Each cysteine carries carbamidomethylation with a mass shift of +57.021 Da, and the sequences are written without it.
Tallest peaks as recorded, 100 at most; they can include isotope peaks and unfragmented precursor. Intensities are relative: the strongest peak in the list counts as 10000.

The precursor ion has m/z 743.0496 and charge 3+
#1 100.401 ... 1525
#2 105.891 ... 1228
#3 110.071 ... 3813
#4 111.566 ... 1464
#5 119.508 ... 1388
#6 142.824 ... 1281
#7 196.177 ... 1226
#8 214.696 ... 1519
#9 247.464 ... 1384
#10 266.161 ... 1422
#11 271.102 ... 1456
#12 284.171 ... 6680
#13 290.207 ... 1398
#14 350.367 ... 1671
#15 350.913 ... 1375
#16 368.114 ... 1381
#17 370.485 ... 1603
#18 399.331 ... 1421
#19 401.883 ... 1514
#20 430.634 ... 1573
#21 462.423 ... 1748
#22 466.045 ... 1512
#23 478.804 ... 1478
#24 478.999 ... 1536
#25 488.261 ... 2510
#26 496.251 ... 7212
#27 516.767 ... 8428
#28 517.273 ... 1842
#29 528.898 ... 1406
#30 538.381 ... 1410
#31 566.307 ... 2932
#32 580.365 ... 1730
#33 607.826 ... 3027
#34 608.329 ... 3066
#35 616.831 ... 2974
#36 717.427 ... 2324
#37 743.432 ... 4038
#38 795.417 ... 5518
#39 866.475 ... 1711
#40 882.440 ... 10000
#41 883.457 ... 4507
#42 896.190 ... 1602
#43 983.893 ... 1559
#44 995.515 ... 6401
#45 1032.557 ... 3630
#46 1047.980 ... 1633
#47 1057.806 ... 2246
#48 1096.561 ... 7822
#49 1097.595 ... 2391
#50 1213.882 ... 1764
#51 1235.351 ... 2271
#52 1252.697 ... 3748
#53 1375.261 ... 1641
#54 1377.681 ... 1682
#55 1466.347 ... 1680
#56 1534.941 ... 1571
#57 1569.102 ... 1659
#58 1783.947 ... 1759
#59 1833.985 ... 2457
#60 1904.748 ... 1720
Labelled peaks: 284.171 (y2), 496.251 (y4), 795.417 (y7), 882.440 (y8), 995.515 (y9), 1096.561 (y10), 580.365 (b6), 717.427 (b7), 488.261 (b9++), 516.767 (b10++), 566.307 (b11++), 616.831 (b12++), 866.475 (b17++), 607.826 (b12-H2O++), 110.071 (imm(H)), 517.273 (b10++ M+1), 608.329 (b12-H2O++ M+1)
Rank 1: AVRVPGHEEGVTISGLEPDHK
Confidence in the match: 0.90
Other possibilities: none
PTMs: none; Chemical formula: C96H155N29O32; Protein match: Tenascin-X (TNXB, P22105); Residues: 2030-2050; Protein's organism: Homo sapiens; Order not fixed by the main ion series: A1-G6, G15-E17, P18-D19, H20-K21

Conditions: This one is from Homo sapiens. The peptides come from proteins digested with trypsin. Fragmentation method: HCD.